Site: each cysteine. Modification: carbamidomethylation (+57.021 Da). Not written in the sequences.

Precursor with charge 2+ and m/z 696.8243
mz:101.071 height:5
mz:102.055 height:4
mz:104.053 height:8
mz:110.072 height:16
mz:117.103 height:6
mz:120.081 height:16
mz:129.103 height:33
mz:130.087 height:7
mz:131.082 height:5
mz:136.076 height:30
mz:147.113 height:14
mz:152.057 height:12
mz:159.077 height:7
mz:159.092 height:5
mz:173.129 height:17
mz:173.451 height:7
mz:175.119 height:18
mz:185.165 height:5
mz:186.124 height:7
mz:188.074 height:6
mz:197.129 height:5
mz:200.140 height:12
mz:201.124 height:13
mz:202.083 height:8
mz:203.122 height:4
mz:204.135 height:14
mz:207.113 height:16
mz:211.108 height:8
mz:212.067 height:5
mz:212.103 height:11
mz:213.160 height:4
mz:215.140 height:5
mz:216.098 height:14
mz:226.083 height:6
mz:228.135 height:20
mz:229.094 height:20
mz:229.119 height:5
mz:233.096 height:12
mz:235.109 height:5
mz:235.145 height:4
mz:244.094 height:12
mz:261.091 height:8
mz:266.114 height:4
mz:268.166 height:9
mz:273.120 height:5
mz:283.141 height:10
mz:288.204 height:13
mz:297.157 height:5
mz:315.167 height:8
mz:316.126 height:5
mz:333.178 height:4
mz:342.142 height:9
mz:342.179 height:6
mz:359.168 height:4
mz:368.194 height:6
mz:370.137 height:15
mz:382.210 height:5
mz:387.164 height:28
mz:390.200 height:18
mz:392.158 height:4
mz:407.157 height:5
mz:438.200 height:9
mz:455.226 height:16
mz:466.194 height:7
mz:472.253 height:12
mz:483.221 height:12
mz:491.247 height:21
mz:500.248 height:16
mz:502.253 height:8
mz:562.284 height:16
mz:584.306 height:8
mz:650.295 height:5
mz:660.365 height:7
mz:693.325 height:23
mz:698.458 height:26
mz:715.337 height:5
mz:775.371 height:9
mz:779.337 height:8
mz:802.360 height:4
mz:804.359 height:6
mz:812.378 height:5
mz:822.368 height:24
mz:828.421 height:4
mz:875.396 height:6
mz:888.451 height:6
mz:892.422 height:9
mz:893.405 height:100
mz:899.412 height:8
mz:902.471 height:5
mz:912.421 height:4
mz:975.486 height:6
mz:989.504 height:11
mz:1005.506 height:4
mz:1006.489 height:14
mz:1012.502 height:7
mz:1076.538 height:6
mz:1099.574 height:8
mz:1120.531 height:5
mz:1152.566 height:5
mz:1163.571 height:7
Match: ASNNIAEMATGEGK
Assignment confidence: 0.99
Mods: none
Chemical formula: C55H93N17O23S
Mass error: -0.8 ppm
Bonds covered: 12 of 13
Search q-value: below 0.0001
Measured neutral mass: 1391.634 Da
Residues whose order the peaks leave open: A1-S2
Ions assigned: 147.113 (y1) | 204.135 (y2) | 333.178 (y3) | 390.200 (y4) | 491.247 (y5) | 562.284 (y6) | 693.325 (y7) | 822.368 (y8) | 893.405 (y9) | 1006.489 (y10) | 1120.531 (y11) | 159.077 (b2) | 273.120 (b3) | 387.164 (b4) | 500.248 (b5) | 129.103 (y1-H2O) | 130.087 (y1-NH3) | 186.124 (y2-H2O) | 315.167 (y3-H2O) | 804.359 (y8-H2O) | 875.396 (y9-H2O) | 438.200 (y9-H2O^2) | 370.137 (b4-NH3) | 483.221 (b5-NH3) | 131.082 (a2) | 359.168 (a4) | 472.253 (a5) | 226.083 (internal GEG-H2O) | 244.094 (internal GEG) | 316.126 (internal SNN) | 342.179 (internal NNI) | 102.055 (E immonium) | 104.053 (M immonium)

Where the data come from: Proteins were digested with trypsin. The fragmentation method was HCD, and the measurements were made on Orbitrap Fusion Lumos.